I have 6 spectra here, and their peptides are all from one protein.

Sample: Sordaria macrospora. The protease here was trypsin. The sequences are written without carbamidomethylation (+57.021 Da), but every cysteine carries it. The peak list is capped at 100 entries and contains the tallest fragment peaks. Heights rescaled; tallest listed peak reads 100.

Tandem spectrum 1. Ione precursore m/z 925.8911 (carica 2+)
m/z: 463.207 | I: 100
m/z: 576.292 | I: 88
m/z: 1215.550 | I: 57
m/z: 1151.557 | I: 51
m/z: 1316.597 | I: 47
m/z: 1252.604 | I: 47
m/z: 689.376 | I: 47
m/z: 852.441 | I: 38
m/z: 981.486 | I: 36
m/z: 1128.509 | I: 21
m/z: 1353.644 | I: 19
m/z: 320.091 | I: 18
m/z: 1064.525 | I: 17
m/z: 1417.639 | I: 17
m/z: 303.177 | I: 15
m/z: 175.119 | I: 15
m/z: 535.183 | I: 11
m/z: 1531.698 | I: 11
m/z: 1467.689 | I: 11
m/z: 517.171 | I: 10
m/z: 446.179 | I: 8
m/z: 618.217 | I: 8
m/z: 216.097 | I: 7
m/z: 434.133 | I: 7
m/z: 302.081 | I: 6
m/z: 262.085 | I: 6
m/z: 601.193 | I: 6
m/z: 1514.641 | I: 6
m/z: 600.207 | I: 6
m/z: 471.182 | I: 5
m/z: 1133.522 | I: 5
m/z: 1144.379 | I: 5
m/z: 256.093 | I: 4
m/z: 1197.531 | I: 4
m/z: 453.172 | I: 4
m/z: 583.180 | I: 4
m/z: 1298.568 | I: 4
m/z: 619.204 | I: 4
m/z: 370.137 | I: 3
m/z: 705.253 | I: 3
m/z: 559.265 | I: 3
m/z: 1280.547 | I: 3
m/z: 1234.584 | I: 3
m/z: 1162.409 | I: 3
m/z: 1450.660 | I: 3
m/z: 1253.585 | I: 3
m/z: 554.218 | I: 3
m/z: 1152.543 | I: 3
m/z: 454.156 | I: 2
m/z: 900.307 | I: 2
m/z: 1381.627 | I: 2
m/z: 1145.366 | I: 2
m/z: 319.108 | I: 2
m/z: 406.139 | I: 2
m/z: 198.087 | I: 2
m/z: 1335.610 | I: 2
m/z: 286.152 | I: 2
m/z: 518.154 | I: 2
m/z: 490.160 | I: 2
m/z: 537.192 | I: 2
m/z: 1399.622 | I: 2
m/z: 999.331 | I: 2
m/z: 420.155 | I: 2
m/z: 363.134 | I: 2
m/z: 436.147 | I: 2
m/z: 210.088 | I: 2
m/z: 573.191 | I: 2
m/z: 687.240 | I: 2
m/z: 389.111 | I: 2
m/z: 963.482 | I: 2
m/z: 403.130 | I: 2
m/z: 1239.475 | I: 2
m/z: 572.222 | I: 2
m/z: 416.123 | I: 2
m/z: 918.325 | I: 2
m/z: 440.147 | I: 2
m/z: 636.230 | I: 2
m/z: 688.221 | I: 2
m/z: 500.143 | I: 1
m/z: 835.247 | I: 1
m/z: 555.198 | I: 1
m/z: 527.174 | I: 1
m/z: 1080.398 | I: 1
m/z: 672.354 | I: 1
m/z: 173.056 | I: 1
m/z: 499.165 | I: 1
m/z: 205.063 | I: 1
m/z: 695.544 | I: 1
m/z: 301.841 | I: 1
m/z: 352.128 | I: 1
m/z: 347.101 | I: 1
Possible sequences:
- DGM(ox)NTTSM(ox)EYIICQR (99%)
What each peak is:
175.12	y1
303.18	y2
463.21	y3
576.29	y4
689.38	y5
852.44	y6
981.49	y7
1128.51	y8
1215.55	y9
1316.60	y10
1417.64	y11
1531.70	y12
173.06	b2
320.09	b3
434.13	b4
535.18	b5
636.23	b6
999.33	b9
1162.41	b10
286.15	y2-NH3
446.18	y3-NH3
559.27	y4-NH3
672.35	y5-NH3
963.48	y7-H2O
1064.53	y8-CH4SO
1151.56	y9-CH4SO
1197.53	y9-H2O
1252.60	y10-CH4SO
1353.64	y11-CH4SO
1399.62	y11-H2O
1467.69	y12-CH4SO
256.09	b3-CH4SO
302.08	b3-H2O
370.14	b4-CH4SO
416.12	b4-H2O
471.18	b5-CH4SO
517.17	b5-H2O
518.15	b5-NH3
618.22	b6-H2O
619.20	b6-NH3
705.25	b7-H2O
1144.38	b10-H2O
1145.37	b10-NH3
406.14	a4
198.09	int NT-H2O
205.06	int GM(ox)
216.10	int NT
262.09	int M(ox)N
319.11	int GM(ox)N
363.13	int M(ox)NT
420.16	int GM(ox)NT
440.15	int M(ox)EY

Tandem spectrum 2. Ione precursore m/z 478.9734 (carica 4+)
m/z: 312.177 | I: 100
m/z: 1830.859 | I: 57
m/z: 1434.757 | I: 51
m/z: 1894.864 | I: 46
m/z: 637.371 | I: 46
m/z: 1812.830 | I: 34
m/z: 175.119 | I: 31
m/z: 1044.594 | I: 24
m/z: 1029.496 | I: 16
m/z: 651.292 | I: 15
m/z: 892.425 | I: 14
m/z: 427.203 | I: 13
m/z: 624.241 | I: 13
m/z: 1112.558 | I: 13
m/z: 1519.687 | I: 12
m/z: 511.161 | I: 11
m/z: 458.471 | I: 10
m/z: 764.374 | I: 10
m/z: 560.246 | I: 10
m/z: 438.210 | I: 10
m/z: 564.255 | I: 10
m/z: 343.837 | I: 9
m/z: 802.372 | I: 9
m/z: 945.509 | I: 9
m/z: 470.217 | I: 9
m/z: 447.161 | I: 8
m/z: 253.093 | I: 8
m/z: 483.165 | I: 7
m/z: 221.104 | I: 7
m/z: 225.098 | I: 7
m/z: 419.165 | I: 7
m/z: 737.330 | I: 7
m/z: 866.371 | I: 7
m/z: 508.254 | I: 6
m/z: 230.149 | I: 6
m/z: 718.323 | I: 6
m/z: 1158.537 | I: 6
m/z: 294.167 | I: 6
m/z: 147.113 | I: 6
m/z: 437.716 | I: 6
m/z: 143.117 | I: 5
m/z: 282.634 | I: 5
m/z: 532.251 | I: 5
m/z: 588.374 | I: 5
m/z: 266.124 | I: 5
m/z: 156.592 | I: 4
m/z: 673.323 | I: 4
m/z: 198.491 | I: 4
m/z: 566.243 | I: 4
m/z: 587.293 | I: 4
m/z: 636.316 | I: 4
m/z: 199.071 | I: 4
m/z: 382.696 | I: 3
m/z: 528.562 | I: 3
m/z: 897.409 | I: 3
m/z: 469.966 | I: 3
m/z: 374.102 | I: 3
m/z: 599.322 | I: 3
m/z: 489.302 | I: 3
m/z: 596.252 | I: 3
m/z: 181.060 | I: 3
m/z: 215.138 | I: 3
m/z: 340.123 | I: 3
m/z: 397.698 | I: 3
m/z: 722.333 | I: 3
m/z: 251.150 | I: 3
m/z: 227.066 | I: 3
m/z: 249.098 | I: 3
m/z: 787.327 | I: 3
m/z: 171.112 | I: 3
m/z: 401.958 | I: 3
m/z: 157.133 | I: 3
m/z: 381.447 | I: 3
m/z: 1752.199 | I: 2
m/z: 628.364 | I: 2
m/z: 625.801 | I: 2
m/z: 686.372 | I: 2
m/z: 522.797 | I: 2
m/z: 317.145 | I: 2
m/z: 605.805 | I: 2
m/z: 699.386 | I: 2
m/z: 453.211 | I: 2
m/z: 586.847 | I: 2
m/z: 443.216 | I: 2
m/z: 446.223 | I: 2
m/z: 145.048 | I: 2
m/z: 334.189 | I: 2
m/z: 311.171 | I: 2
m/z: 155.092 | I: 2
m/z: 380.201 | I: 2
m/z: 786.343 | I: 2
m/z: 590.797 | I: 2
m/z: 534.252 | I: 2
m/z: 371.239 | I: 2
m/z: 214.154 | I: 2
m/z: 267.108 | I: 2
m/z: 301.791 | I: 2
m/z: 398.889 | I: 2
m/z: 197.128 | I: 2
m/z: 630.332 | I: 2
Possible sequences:
- EDM(ox)HLLEHQLSHDHR (99%)
What each peak is:
175.12	y1
312.18	y2
156.59	y2++
427.20	y3
564.26	y4
282.63	y4++
651.29	y5
764.37	y6
382.70	y6++
892.43	y7
1029.50	y8
343.84	y8+++
1158.54	y9
636.32	y10++
294.17	y2-H2O
317.15	y5-H2O++
437.72	y7-H2O++
438.21	y7-NH3++
227.07	b2-H2O
374.10	b3-H2O
511.16	b4-H2O
624.24	b5-H2O
737.33	b6-H2O
866.37	b7-H2O
566.24	b9-H2O++
340.12	int SHD
453.21	int LSHD

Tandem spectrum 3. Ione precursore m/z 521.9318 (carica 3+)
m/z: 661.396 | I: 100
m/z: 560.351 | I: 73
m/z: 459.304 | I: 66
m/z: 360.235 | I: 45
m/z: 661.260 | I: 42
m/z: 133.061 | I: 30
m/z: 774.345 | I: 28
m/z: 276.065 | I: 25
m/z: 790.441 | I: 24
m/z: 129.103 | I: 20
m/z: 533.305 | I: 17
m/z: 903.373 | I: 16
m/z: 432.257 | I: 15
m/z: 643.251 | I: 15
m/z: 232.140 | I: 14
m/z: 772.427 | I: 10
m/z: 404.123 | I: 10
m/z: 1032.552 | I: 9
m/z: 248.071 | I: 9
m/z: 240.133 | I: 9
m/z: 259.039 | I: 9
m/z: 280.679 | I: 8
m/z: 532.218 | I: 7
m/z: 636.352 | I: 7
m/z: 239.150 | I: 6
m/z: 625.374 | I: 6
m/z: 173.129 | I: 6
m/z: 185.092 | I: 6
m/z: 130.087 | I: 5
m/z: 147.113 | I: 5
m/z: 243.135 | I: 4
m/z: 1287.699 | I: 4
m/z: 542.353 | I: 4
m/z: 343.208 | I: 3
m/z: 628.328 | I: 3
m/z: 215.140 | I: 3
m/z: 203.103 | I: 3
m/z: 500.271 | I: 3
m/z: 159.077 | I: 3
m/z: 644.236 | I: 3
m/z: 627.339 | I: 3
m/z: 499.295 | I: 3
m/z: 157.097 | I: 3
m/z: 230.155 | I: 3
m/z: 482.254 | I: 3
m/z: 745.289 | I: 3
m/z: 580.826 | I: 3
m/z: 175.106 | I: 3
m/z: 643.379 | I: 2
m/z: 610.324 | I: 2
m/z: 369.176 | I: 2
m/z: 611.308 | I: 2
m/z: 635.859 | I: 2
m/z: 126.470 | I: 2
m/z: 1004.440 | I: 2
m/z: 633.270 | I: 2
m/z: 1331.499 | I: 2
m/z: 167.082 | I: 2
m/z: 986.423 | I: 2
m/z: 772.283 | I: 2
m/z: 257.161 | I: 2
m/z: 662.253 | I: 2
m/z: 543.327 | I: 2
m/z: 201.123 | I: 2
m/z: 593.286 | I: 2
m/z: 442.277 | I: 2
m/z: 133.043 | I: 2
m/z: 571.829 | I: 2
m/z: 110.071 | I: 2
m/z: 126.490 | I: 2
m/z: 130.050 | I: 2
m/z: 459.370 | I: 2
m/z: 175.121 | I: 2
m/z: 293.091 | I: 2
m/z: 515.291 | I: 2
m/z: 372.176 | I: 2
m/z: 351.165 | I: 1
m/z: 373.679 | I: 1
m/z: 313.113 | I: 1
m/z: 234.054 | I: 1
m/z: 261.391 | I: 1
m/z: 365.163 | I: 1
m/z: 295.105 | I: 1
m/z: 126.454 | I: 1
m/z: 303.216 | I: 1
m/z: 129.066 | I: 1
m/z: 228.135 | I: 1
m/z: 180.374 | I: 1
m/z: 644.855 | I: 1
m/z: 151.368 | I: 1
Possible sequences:
- DCQKELETTVGRK (99%)
What each peak is:
147.11	y1
303.22	y2
360.24	y3
459.30	y4
230.16	y4++
560.35	y5
280.68	y5++
661.40	y6
790.44	y7
276.07	b2
404.12	b3
532.22	b4
661.26	b5
774.35	b6
1004.44	b8
129.10	y1-H2O
130.09	y1-NH3
343.21	y3-NH3
442.28	y4-NH3
543.33	y5-NH3
772.43	y7-H2O
571.83	y10-H2O++
635.86	y11-H2O++
636.35	y11-NH3++
643.25	b5-H2O
644.24	b5-NH3
986.42	b8-H2O
248.07	a2
633.27	a5
157.10	int VG
173.13	int TV-CO
175.11	int TT-CO
185.09	int TT-H2O
201.12	int TV
203.10	int TT
215.14	int EL-CO
243.14	int EL
257.16	int QK
372.18	int ELE
500.27	int KELE
133.04	Imm-C(cam)

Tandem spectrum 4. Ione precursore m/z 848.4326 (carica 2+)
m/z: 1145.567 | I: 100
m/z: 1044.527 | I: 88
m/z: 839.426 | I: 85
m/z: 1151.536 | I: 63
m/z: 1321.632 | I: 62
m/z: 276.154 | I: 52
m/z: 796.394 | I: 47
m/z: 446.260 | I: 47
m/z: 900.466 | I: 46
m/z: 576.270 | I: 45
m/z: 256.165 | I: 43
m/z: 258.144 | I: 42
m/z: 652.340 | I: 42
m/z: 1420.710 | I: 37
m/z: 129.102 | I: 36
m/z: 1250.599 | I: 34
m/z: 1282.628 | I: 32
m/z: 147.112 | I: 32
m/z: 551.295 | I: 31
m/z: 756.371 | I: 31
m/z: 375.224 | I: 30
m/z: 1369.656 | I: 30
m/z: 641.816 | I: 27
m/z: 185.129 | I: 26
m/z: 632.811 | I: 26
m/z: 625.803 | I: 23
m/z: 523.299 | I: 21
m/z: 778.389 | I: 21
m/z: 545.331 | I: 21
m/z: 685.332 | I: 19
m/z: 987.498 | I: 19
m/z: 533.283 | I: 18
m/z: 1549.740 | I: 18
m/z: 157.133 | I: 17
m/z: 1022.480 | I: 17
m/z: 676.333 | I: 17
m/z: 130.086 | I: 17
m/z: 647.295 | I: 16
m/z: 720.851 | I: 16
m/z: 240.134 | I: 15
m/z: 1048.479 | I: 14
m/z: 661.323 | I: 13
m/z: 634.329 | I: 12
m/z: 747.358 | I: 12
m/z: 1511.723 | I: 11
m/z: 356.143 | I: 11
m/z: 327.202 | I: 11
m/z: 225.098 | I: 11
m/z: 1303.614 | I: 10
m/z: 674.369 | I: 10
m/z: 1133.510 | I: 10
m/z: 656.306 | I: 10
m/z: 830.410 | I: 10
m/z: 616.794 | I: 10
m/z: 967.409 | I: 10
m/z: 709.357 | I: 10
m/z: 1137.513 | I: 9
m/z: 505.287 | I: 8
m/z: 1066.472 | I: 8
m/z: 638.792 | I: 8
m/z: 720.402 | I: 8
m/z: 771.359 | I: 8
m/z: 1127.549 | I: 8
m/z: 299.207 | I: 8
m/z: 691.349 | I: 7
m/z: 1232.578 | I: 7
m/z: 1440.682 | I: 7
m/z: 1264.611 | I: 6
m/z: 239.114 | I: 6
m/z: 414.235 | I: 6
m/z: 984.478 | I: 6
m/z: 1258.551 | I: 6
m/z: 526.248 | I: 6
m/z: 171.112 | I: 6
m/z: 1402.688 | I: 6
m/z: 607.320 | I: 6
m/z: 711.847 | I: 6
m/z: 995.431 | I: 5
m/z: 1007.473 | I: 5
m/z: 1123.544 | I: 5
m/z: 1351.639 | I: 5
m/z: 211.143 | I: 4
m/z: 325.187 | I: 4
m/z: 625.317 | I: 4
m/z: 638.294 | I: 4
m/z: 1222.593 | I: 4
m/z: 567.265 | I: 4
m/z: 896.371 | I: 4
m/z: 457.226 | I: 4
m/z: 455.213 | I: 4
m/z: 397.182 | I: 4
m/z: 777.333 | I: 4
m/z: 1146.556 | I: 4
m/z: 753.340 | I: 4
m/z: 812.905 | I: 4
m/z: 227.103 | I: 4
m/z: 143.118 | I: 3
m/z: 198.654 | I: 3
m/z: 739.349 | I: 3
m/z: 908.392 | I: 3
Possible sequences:
- ALAASHTGSPEEVAVEK (99%)
What each peak is:
147.11	y1
276.15	y2
375.22	y3
446.26	y4
545.33	y5
674.37	y6
900.47	y8
987.50	y9
1044.53	y10
1145.57	y11
1282.63	y12
641.82	y12++
1369.66	y13
685.33	y13++
1440.68	y14
720.85	y14++
1511.72	y15
756.37	y15++
812.91	y16++
185.13	b2
256.17	b3
327.20	b4
414.24	b5
551.30	b6
652.34	b7
709.36	b8
796.39	b9
1022.48	b11
1151.54	b12
576.27	b12++
1250.60	b13
625.80	b13++
1321.63	b14
661.32	b14++
1420.71	b15
1549.74	b16
129.10	y1-H2O
130.09	y1-NH3
258.14	y2-H2O
1127.55	y11-H2O
1264.61	y12-H2O
632.81	y12-H2O++
1351.64	y13-H2O
676.33	y13-H2O++
711.85	y14-H2O++
747.36	y15-H2O++
533.28	b6-H2O
634.33	b7-H2O
691.35	b8-H2O
778.39	b9-H2O
1133.51	b12-H2O
567.27	b12-H2O++
1232.58	b13-H2O
616.79	b13-H2O++
1303.61	b14-H2O
1402.69	b15-H2O
157.13	a2
299.21	a4
523.30	a6
1123.54	a12
839.43	precursor-H2O++
143.12	int VA-CO
171.11	int VA
225.10	int SH
227.10	int PE
239.11	int HT
356.14	int PEE
397.18	int ASHT
455.21	int PEEV
526.25	int PEEVA
625.32	int PEEVAV

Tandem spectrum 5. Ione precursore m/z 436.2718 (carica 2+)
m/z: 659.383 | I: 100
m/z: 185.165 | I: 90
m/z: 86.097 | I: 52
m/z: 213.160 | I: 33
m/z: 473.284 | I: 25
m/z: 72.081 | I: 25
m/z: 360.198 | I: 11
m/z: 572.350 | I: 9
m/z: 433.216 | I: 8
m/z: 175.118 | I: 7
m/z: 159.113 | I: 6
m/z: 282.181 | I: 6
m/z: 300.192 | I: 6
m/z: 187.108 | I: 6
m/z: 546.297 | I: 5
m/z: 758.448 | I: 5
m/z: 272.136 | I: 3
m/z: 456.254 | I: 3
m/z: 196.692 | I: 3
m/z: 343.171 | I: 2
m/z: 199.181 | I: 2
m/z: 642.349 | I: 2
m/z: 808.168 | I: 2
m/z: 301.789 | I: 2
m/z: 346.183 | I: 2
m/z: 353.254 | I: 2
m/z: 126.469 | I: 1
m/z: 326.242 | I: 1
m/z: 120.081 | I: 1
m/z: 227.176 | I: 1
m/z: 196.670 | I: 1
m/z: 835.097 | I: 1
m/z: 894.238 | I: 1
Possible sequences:
- LVSVLANR (99%)
What each peak is:
175.12	y1
360.20	y3
473.28	y4
572.35	y5
659.38	y6
758.45	y7
213.16	b2
300.19	b3
272.14	y2-NH3
343.17	y3-NH3
456.25	y4-NH3
642.35	y6-NH3
282.18	b3-H2O
185.17	a2
159.11	int VS-CO
187.11	int VS
72.08	Imm-V
86.10	Imm-L/I
Probably mixed in: VILISGGGR, 2+, precursor 436.27. Ions: b3 326.24, y4 346.18, y5 433.22, y6 546.30

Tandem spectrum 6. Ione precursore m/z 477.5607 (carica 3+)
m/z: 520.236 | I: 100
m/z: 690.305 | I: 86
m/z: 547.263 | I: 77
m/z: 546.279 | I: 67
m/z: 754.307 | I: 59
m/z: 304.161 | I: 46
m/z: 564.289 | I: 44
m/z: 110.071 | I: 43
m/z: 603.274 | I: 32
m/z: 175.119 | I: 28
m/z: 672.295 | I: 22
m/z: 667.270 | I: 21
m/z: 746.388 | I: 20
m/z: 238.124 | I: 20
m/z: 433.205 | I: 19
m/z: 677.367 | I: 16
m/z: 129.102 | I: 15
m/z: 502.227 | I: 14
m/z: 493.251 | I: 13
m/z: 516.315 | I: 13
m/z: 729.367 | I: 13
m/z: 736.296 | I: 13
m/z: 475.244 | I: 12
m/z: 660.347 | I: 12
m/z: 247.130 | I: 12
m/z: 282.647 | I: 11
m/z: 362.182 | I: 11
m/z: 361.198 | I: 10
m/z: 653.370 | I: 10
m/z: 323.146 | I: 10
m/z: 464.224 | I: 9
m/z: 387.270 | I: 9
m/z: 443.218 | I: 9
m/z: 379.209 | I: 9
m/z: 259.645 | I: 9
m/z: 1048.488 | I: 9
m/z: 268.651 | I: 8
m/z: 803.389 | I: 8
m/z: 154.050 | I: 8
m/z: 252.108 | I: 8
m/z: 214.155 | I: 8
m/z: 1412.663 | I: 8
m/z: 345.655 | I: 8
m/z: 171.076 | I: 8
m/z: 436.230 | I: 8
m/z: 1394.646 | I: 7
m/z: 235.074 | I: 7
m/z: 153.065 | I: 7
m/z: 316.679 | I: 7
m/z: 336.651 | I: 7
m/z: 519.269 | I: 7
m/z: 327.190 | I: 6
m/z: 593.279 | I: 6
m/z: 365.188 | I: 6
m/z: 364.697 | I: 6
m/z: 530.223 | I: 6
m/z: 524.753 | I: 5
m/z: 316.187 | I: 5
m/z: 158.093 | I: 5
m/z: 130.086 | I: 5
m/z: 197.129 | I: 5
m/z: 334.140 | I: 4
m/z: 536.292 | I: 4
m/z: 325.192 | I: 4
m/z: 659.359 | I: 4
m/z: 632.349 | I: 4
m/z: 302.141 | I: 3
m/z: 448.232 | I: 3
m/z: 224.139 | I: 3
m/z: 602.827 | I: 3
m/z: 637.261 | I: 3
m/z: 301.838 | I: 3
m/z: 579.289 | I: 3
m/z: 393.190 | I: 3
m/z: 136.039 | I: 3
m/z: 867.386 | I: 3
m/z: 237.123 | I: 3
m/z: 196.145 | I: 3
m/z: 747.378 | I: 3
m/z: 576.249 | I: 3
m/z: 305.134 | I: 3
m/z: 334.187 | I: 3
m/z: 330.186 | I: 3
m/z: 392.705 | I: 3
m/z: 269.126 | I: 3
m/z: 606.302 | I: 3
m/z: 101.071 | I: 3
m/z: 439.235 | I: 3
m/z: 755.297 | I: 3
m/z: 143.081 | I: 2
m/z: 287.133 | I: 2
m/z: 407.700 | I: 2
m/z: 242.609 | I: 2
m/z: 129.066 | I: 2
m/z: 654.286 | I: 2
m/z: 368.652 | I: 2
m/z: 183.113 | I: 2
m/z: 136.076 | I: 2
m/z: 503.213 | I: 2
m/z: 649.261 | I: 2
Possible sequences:
- QIHNALSM(ox)SEER (99%)
What each peak is:
175.12	y1
304.16	y2
433.21	y3
520.24	y4
667.27	y5
334.14	y5++
754.31	y6
867.39	y7
379.21	b3
493.25	b4
247.13	b4++
564.29	b5
282.65	b5++
677.37	b6
158.09	y1-NH3
287.13	y2-NH3
502.23	y4-H2O
503.21	y4-NH3
252.11	y4-NH3++
603.27	y5-CH4SO
649.26	y5-H2O
302.14	y5-CH4SO++
690.31	y6-CH4SO
736.30	y6-H2O
368.65	y6-H2O++
803.39	y7-CH4SO
224.14	b2-H2O
361.20	b3-H2O
362.18	b3-NH3
475.24	b4-H2O
238.12	b4-H2O++
546.28	b5-H2O
547.26	b5-NH3
659.36	b6-H2O
660.35	b6-NH3
330.19	b6-H2O++
746.39	b7-H2O
747.38	b7-NH3
101.07	a1
214.16	a2
536.29	a5
235.07	int SM(ox)
323.15	int HNA
436.23	int IHNA
110.07	Imm-H

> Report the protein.
Trehalose-6-phosphate phosphatase (SMACR_07606, A0A8S9A197).

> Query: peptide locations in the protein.
EDMHLLEHQLSHDHR (270-284), DGMNTTSMEYIICQR (602-616), QIHNALSMSEER (651-662), LVSVLANR (690-697), DCQKELETTVGRK (857-869), ALAASHTGSPEEVAVEK (907-923).

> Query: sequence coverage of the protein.
Of 1028 residues, they cover 80 (8%).